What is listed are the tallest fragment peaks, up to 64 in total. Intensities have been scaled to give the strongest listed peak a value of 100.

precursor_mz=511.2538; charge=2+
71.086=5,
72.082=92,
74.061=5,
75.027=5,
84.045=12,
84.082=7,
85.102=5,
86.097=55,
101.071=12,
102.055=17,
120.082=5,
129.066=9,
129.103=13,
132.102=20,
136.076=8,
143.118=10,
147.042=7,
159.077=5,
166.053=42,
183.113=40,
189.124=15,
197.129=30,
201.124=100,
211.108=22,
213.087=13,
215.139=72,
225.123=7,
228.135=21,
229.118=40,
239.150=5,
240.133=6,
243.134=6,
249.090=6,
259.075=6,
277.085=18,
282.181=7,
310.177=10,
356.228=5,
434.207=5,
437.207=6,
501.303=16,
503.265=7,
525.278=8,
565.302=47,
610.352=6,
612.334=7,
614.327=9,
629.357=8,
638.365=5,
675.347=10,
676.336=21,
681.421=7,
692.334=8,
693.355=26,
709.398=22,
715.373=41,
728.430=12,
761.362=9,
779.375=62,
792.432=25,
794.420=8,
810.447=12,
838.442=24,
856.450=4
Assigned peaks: {"y1": 166.053, "y6": 692.334, "y7": 779.375, "b2": 243.134, "b8": 856.450, "y2-H2O": 277.085, "y7-CH4SO": 715.373, "y7-H2O": 761.362, "b2-H2O": 225.123, "b5-H2O": 525.278, "b6-H2O": 638.365, "b7-H2O": 709.398, "b8-H2O": 838.442, "a1": 102.055, "a2": 215.139, "imm. E-H2O": 84.045, "imm. L/I": 86.097}
Sequence: EISGRLAEM[+15.9949]
Reliability: 90%
Other candidates: none close
Chemical formula: C41H72N12O16S; Error: +2.0 ppm; Share of listed intensity explained: 35%; From protein: V-type proton ATPase catalytic subunit A (ATP6V1A, P38606); Residues whose order the peaks leave open: E1-I2, G4-E8
Apparently also in the isolation window: EVVQKM[+15.9949]TGL, charge 2, m/z 510.77; its peaks: y1 132.102, y2 189.124, b2 229.118, y4 437.207, y5 565.302, y6 693.355, y7 792.432

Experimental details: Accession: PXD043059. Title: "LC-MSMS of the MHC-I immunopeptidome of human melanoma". This sample is of Homo sapiens origin. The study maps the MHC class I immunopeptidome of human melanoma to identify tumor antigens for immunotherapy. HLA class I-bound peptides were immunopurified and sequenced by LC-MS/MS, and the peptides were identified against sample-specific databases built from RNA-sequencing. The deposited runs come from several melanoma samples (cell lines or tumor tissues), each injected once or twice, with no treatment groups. The sample: extract: MHC class I immunoprecipitated peptides. There was no protease digestion in this experiment. Data were collected on orbitrap.